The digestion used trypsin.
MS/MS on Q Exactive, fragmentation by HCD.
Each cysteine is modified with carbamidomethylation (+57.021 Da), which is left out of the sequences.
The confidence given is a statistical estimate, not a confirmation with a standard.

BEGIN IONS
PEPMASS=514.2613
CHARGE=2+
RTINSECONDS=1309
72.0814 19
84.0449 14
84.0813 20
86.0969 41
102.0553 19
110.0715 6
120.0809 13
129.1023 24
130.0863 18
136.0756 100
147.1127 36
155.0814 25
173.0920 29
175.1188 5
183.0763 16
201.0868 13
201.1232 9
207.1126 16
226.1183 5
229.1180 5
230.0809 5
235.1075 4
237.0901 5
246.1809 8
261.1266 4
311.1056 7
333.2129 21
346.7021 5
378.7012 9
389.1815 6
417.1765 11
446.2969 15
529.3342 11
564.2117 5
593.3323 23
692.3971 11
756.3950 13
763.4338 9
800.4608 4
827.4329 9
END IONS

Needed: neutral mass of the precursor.
Result 1026.508 Da; calc: (m/z − 1.00728) × 2.

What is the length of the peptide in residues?
9 residues in total.

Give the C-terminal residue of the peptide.
Lysine, i.e. K.

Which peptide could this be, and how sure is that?
EAAYM(+15.99)ISVK (confidence 99%)

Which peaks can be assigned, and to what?
imm. Y at 136.0756; imm. L/I at 86.0969; y1 at 147.1127; a2 at 173.0920; y1-H2O at 129.1023; y5 at 593.3323; y3 at 333.2129; imm. K-NH3 at 84.0813; a1 at 102.0553; imm. V at 72.0814; y1-NH3 at 130.0863; b2-H2O at 183.0763; int AY-CO at 207.1126; y4 at 446.2969; imm. E-H2O at 84.0449; y6 at 756.3950; b2 at 201.0868; y5-CH4SO at 529.3342; b4-H2O at 417.1765; y6-CH4SO at 692.3971; y7-CH4SO at 763.4338; y7 at 827.4329; int IS at 201.1232; y6++ at 378.7012; y2 at 246.1809; int YM(+15.99) at 311.1056; b5-H2O at 564.2117; y6-CH4SO++ at 346.7021; int M(+15.99)I at 261.1266; int AY at 235.1075

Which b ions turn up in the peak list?
b2.

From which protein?
Glutamate dehydrogenase (SAMN05660923_00117, A0A1H2QD09, Tepidimicrobium xylanilyticum), residues 401 to 409.

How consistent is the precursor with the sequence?
Referenced to the computed m/z of 514.2601, the error is +2.4 ppm.